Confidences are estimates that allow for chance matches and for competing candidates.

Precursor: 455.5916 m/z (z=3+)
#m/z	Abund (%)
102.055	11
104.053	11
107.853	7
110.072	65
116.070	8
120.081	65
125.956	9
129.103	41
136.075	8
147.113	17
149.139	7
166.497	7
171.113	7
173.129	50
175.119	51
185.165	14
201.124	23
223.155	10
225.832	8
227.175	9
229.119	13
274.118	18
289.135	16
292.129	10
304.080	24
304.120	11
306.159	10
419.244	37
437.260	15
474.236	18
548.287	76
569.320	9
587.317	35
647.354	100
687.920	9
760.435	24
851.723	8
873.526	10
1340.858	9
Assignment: TVGSFLIVELMR
Probability: 99%
Modified residues: none; Mass error: -0.3 ppm; Share of listed intensity explained: 68%; Bonds covered: 8 of 11; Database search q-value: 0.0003; Observed mass: 1363.753 Da
Peaks accounted for: imm(E) = 102.055; imm(M) = 104.053; imm(F) = 120.081; a(2) = 173.129; y(1) = 175.119; b(2) = 201.124; int(LI) = 227.175; int(VE) = 229.119; int(GSF-H2O) = 274.118; y(2)-NH3 = 289.135; int(GSF) = 292.129; y(2) = 306.159; y(3) = 419.244; y(7)^2 = 437.260; b(5)-H2O = 474.236; y(4) = 548.287; b(6)-H2O = 587.317; y(5) = 647.354; y(6) = 760.435; y(7) = 873.526

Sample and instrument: Species of origin: Maribacter sp. MAR_2009_72. Cells pelleted, bead-beating lysis, short SDS-PAGE run, in-gel trypsin digestion, C18 desalting; EASY-nLC 1200 with self-packed C18 column, 85 min gradient, Q Exactive HF data-dependent top 15 acquisition, label-free quantification. The sample: strain: MAR_2009_72 (DSM 29384); material: cells; medium: HaHa_100V with 0.3 g/L casamino acids; treatment: galactose; dose: 2 g/L; time: harvest at OD600 0.25. The proteins were cleaved with trypsin. Acquisition details: instrument Q Exactive HF, fragmentation HCD.